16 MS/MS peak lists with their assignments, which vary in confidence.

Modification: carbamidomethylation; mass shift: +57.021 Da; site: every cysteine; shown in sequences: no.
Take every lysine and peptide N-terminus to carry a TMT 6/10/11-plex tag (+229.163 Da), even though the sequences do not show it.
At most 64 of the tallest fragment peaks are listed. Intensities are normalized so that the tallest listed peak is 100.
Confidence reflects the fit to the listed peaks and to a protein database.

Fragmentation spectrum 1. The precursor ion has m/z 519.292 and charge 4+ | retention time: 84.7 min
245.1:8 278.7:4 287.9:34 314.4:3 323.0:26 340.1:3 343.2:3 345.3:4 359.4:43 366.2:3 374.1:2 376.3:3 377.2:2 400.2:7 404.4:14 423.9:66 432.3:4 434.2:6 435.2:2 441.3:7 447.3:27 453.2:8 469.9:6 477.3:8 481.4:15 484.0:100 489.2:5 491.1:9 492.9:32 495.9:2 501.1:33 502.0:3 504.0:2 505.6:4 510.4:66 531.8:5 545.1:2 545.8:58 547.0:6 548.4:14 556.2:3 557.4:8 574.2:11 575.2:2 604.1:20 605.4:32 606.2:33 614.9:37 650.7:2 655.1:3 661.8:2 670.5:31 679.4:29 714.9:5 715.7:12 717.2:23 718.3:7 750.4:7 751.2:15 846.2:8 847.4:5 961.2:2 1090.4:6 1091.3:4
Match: LGFGLEDEPLEAPTK
Probability correct: 99%
Fragment annotation: 376.3 y1 | 477.3 y2 | 574.2 y3 | 287.9 y3^2 | 323.0 y4^2 | 492.9 y7^2 | 614.9 y9^2 | 679.4 y10^2 | 343.2 b1 | 400.2 b2 | 547.0 b3 | 604.1 b4 | 717.2 b5 | 846.2 b6 | 961.2 b7 | 481.4 b7^2 | 1090.4 b8 | 545.8 b8^2 | 650.7 b10^2 | 715.7 b11^2 | 751.2 b12^2 | 556.2 y3-18 | 548.4 y8-18^2 | 575.2 y3+i | 718.3 b5+i | 847.4 b6+i | 1091.3 b8+i

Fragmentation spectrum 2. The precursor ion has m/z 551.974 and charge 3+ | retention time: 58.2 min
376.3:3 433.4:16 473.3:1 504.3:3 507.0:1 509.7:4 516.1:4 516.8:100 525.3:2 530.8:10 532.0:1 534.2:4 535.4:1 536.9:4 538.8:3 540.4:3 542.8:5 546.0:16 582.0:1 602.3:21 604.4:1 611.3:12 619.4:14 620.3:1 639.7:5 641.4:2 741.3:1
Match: LCSSCGLTLGK
Probability correct: 90%
Fragment annotation: 376.3 y1 | 433.4 y2 | 504.3 b7^2 | 611.3 b9^2 | 602.3 b9-18^2

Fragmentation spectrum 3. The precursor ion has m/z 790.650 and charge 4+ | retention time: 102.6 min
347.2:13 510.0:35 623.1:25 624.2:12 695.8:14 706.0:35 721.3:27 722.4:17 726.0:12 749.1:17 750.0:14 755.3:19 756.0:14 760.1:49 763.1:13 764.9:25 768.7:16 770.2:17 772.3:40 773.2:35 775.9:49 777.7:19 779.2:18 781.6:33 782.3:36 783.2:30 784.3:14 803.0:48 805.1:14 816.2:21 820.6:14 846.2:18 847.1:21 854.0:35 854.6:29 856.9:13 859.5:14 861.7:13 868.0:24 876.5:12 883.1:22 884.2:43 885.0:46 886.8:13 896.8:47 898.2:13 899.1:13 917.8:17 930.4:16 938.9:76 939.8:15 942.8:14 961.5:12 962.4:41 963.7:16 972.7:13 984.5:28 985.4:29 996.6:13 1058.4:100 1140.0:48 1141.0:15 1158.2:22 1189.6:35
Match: NFLIEPFVPHSQAEEFYVCIYATR
Probability correct: 98%
Fragment annotation: 347.2 y3 | 510.0 y4 | 623.1 y5 | 726.0 y11^2 | 772.3 y19^3 | 1189.6 b8 | 984.5 b15^2 | 1058.4 b16^2 | 1140.0 b17^2 | 846.2 b5 or b13-18^2 | 624.2 y5+i

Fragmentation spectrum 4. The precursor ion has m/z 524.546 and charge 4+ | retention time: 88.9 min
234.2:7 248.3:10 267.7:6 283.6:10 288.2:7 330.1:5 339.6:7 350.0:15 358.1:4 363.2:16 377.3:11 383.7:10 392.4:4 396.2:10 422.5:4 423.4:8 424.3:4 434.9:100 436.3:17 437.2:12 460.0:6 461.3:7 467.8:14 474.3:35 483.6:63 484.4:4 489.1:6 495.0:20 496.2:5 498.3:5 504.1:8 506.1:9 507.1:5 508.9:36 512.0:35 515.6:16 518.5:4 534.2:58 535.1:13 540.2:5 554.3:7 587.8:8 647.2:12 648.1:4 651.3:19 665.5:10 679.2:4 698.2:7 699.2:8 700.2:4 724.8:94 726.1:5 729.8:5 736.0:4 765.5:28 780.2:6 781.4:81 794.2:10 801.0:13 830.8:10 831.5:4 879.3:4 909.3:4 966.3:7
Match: QHAAELHLGDFLVFLR
Probability correct: 99%
Fragment annotation: 434.9 y3 | 534.2 y4 | 647.2 y5 | 794.2 y6 | 909.3 y7 | 966.3 y8 | 540.2 y9^2 | 665.5 y11^2 | 729.8 y12^2 | 765.5 y13^2 | 801.0 y14^2 | 358.1 b1 | 495.0 b2 | 248.3 b2^2 | 283.6 b3^2 | 383.7 b5^2 | 879.3 b6 | 508.9 b7^2 | 377.3 b8^3 | 396.2 b9^3 | 651.3 b10^2 | 724.8 b11^2 | 781.4 b12^2 | 830.8 b13^2 | 483.6 y8^2 or b11^3 | 535.1 y4+i | 648.1 y5+i

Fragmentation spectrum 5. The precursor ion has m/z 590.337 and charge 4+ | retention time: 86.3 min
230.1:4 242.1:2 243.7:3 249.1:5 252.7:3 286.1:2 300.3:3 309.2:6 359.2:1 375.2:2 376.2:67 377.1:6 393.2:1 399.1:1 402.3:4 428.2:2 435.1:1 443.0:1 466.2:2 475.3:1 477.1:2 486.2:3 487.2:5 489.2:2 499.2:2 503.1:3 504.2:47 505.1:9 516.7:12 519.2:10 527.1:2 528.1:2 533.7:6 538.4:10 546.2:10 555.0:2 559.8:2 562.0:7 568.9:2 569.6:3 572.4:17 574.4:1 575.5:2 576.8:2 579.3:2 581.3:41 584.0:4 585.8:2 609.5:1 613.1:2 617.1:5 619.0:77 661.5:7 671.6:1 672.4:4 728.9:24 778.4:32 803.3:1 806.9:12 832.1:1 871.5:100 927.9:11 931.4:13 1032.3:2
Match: LLCEHQFSVIVGELQK
Probability correct: 99%
Fragment annotation: 376.2 y1 | 504.2 y2 | 252.7 y2^2 | 617.1 y3 | 402.3 y5^2 | 579.3 b7^2 | 672.4 b9^2 | 728.9 b10^2 | 778.4 b11^2 | 806.9 b12^2 | 871.5 b13^2 | 927.9 b14^2 | 486.2 y2-18 | 487.2 y2-17 | 377.1 y1+i | 505.1 y2+i

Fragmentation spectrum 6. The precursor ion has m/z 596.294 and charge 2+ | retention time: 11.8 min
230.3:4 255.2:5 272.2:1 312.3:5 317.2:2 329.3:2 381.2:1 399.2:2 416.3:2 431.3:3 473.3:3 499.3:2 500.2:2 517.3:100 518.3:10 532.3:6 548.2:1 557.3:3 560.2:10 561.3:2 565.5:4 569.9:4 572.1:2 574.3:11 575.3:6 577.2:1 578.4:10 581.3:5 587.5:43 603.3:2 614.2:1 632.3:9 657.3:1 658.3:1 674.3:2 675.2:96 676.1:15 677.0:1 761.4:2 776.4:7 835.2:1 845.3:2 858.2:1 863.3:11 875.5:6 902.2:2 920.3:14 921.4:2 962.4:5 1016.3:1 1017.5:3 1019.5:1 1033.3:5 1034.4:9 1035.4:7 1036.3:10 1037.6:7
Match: SNEDTSGPR
Probability correct: 99%
Fragment annotation: 416.3 y4 | 517.3 y5 | 632.3 y6 | 761.4 y7 | 875.5 y8 | 317.2 b1 | 431.3 b2 | 560.2 b3 | 675.2 b4 | 776.4 b5 | 863.3 b6 | 920.3 b7 | 1017.5 b8 | 255.2 y2-17 | 902.2 b7-18 | 532.3 a3 | 587.5 parent-18^2 | 518.3 y5+i | 561.3 b3+i | 676.1 b4+i | 921.4 b7+i

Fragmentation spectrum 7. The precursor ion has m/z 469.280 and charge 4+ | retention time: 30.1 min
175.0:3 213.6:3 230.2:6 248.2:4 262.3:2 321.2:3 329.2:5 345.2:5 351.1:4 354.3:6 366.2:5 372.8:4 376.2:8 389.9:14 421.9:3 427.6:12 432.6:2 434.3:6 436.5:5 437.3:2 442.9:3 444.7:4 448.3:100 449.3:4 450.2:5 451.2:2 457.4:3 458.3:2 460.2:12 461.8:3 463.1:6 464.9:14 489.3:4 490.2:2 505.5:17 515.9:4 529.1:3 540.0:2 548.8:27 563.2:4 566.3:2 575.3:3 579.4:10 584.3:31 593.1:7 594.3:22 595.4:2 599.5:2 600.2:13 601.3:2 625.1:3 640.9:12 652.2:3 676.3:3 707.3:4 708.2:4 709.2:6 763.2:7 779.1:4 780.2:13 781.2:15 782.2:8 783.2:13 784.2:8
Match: VPPALASHQPDRK
Probability correct: 99%
Fragment annotation: 376.2 y1 | 505.5 y6^2 | 548.8 y7^2 | 584.3 y8^2 | 640.9 y9^2 | 329.2 b1 | 594.3 b4 | 389.9 b6^2 or y8^3 | 464.9 parent-18^4 | 595.4 b4+i

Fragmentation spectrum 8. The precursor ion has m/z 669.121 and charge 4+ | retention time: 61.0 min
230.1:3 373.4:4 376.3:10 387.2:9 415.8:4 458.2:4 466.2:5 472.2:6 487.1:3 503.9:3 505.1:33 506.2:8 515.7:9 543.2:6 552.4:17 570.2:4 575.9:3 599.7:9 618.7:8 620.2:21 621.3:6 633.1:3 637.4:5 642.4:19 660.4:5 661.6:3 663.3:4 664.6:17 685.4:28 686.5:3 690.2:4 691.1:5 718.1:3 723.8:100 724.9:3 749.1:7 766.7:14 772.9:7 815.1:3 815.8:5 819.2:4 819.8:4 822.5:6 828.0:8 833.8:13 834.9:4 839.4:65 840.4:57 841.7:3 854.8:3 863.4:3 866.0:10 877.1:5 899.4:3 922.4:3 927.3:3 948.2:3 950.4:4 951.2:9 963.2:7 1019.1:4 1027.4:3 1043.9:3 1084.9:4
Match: KGEGISPLREEAAGAEDEK
Probability correct: 99%
Fragment annotation: 376.3 y1 | 505.1 y2 | 620.2 y3 | 749.1 y4 | 948.2 y7 | 866.0 y14^2 | 922.4 y15^2 | 951.2 y16^2 | 1043.9 y18^2 | 387.2 b3^2 | 515.7 b6^2 | 828.0 b11^2 | 552.4 b11^3 | 863.4 b12^2 | 599.7 b13^3 | 642.4 b15^3 | 1027.4 b16^2 | 685.4 b16^3 | 1084.9 b17^2 | 723.8 b17^3 | 766.7 b18^3 | 487.1 y2-18 | 664.6 parent-18^4 | 506.2 y2+i | 621.3 y3+i

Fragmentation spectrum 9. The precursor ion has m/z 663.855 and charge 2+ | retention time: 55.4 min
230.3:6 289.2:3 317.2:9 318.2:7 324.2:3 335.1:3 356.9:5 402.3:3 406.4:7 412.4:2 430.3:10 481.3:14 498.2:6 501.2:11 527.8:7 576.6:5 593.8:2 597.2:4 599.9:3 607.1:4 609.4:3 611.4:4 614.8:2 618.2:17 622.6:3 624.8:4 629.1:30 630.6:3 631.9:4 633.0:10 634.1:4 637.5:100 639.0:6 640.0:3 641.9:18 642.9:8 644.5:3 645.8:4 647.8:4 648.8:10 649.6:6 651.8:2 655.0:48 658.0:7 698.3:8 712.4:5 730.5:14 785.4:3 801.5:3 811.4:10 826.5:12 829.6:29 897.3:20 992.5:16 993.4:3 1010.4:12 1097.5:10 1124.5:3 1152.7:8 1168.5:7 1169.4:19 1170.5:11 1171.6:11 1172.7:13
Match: SLAQTVYCR
Probability correct: 99%
Fragment annotation: 335.1 y2 | 498.2 y3 | 597.2 y4 | 698.3 y5 | 826.5 y6 | 897.3 y7 | 1010.4 y8 | 317.2 b1 | 430.3 b2 | 501.2 b3 | 629.1 b4 | 730.5 b5 | 829.6 b6 | 1152.7 b8 | 481.3 y3-17 | 412.4 b2-18 | 611.4 b4-18 | 712.4 b5-18 | 811.4 b6-18 | 289.2 a1 | 402.3 a2 | 801.5 a6 | 992.5 b7 or y8-18 | 655.0 parent-18^2

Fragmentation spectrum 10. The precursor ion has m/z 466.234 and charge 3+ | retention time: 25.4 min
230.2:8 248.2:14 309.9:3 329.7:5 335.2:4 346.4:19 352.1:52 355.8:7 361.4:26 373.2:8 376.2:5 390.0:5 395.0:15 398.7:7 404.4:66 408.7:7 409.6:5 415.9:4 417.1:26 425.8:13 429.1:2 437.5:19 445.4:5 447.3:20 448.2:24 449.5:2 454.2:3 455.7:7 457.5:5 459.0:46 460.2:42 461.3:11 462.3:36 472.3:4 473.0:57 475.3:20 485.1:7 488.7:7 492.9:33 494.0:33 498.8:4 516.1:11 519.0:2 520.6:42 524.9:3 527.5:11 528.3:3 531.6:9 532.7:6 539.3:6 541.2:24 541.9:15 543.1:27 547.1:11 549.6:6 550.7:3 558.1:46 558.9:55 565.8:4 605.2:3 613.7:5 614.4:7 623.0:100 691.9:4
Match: TCSGGSAVLCR
Probability correct: 90%
Fragment annotation: 335.2 y2 | 448.2 y3 | 547.1 y4 | 425.8 b7^2 | 475.3 b8^2 | 531.6 b9^2

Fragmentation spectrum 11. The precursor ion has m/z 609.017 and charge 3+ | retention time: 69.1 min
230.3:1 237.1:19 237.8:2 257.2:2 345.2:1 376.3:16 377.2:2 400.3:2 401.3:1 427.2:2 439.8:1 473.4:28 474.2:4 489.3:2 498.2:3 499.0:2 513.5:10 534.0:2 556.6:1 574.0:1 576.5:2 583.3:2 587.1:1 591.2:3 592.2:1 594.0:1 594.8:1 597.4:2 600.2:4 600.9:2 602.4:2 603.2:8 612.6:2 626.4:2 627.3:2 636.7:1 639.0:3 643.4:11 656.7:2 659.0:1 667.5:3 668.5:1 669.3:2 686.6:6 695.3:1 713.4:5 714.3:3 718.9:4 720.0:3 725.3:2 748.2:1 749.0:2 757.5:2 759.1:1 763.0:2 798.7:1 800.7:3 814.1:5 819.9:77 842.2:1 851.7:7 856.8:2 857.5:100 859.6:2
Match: GIPESPQGAFVHK
Probability correct: 90%
Fragment annotation: 376.3 y1 | 513.5 y2 | 257.2 y2^2 | 400.3 b2 | 534.0 b9^2 | 603.2 parent-18^3 | 377.2 y1+i

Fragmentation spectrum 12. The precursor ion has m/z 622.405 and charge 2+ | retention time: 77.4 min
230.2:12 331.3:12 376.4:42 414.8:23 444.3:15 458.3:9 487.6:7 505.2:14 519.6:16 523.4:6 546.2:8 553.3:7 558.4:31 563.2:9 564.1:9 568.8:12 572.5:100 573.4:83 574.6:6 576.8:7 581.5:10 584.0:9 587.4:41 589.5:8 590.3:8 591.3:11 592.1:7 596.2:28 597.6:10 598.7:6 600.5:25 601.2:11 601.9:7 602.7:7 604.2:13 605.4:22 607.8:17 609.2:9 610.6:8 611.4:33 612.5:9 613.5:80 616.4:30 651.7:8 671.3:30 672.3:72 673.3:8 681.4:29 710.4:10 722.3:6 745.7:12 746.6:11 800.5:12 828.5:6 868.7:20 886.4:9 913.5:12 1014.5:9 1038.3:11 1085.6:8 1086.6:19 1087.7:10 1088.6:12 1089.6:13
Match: TLEVPVK
Probability correct: 98%
Fragment annotation: 376.4 y1 | 572.5 y3 | 671.3 y4 | 800.5 y5 | 913.5 y6 | 331.3 b1 | 444.3 b2 | 672.3 b4 | 868.7 b6 | 458.3 y2-17 | 613.5 parent-18^2 | 673.3 b4+i

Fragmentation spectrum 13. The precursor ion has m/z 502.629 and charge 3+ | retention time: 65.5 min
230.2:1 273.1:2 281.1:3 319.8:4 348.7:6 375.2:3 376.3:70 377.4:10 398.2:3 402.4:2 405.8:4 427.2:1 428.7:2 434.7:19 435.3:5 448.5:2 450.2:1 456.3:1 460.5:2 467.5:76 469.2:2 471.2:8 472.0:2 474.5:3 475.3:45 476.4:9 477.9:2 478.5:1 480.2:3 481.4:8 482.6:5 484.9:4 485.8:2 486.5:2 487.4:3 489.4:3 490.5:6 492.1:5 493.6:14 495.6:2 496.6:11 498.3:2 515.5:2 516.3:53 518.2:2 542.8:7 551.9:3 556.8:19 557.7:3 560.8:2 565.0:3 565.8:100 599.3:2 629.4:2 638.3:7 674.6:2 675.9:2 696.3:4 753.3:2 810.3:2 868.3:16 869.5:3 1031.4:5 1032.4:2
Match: QLPQGDYVK
Probability correct: 99%
Fragment annotation: 376.3 y1 | 475.3 y2 | 638.3 y3 | 319.8 y3^2 | 405.8 y5^2 | 518.2 y7^2 | 471.2 b2 | 696.3 b4 | 348.7 b4^2 | 868.3 b6 | 434.7 b6^2 | 1031.4 b7 | 516.3 b7^2 | 565.8 b8^2 | 556.8 b8-18^2 | 496.6 parent-18^3 | 476.4 y2+i | 869.5 b6+i | 1032.4 b7+i

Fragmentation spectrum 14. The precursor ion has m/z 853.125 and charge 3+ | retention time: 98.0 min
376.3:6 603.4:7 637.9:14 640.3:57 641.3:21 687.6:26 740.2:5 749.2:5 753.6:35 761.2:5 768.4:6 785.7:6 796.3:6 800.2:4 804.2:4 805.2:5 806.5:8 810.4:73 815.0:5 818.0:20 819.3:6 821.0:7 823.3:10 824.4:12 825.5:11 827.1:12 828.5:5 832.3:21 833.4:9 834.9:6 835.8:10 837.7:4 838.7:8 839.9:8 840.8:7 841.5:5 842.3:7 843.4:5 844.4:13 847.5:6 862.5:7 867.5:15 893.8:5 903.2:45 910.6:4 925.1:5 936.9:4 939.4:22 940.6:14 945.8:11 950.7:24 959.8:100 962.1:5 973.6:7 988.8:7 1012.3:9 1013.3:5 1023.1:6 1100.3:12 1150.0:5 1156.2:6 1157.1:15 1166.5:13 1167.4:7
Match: HLS[+79.9663]SAGTIESVNLDAIPLAIAR
Probability correct: 35%
Lower-ranked matches: HLSS[+79.9663]AGTIESVNLDAIPLAIAR (confidence 30%); HLSSAGTIES[+79.9663]VNLDAIPLAIAR (confidence 10%); HLSSAGT[+79.9663]IESVNLDAIPLAIAR (confidence 10%)
Fragment annotation under the best match: 640.3 y6 | 824.4 y8 | 939.4 y9 | 1166.5 y11 | 805.2 b5 | 862.5 b6 | 867.5 b14^2 | 903.2 b15^2 | 959.8 b16^2 | 1100.3 b19^2 | 806.5 y8-18 | 910.6 b16-98^2 | 753.6 y7 or b12^2 | 641.3 y6+i | 940.6 y9+i | 1167.4 y11+i

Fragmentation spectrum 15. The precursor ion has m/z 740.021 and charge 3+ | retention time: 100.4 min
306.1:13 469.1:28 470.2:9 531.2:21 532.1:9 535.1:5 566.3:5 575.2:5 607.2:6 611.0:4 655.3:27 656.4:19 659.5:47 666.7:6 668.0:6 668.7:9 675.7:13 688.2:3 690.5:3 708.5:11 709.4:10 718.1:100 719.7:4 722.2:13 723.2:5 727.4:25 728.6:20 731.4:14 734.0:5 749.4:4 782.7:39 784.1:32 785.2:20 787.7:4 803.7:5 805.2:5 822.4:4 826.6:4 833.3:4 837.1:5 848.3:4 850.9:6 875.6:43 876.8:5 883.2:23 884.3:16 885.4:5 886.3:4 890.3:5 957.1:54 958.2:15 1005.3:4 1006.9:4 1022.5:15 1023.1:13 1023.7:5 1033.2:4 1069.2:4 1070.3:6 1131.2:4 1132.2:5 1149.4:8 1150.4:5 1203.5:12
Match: SDVPVYDGSWVEWYMR
Probability correct: 99%
Fragment annotation: 306.1 y2 | 469.1 y3 | 655.3 y4 | 784.1 y5 | 883.2 y6 | 607.2 y9^2 | 531.2 b3 | 727.4 b5 | 1005.3 b7 | 1149.4 b9 | 575.2 b9^2 | 668.7 b10^2 | 718.1 b11^2 | 782.7 b12^2 | 875.6 b13^2 | 957.1 b14^2 | 1022.5 b15^2 | 566.3 b9-18^2 | 659.5 b10-18^2 | 470.2 y3+i | 532.1 b3+i | 785.2 y5+i | 884.3 y6+i | 1150.4 b9+i

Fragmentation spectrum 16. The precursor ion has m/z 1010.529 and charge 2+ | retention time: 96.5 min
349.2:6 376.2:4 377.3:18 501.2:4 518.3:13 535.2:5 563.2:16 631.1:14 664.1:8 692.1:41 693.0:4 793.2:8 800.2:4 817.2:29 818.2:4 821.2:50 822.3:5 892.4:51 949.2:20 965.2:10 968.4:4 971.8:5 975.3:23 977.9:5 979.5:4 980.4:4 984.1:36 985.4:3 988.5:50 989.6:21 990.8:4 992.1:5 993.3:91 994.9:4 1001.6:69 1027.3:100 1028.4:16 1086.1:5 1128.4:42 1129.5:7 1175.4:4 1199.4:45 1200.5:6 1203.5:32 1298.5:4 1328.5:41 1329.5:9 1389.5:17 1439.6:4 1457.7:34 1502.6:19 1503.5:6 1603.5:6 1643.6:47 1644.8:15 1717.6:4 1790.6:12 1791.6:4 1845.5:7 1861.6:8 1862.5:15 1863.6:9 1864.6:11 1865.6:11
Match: FWEEATPIWITNQR
Probability correct: 99%
Fragment annotation: 518.3 y4 | 631.1 y5 | 817.2 y6 | 1027.3 y8 | 1128.4 y9 | 1199.4 y10 | 1328.5 y11 | 1457.7 y12 | 1643.6 y13 | 563.2 b2 | 692.1 b3 | 821.2 b4 | 892.4 b5 | 993.3 b6 | 1203.5 b8 | 1389.5 b9 | 1502.6 b10 | 1603.5 b11 | 1717.6 b12 | 800.2 y6-17 | 1439.6 y12-18 | 975.3 b6-18 | 349.2 a1 | 535.2 a2 | 664.1 a3 | 793.2 a4 | 965.2 a6 | 1175.4 a8 | 1001.6 parent-18^2 | 693.0 b3+i | 818.2 y6+i | 1028.4 y8+i | 1129.5 y9+i | 1200.5 y10+i | 1329.5 y11+i | 1503.5 b10+i

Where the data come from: Species: Mus musculus. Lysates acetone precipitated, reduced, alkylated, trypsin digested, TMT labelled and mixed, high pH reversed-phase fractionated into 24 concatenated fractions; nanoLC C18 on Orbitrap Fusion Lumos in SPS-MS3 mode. Digestion enzyme: trypsin. Ions fragmented via CID. Expect fragment mass errors of up to 0.5 m/z.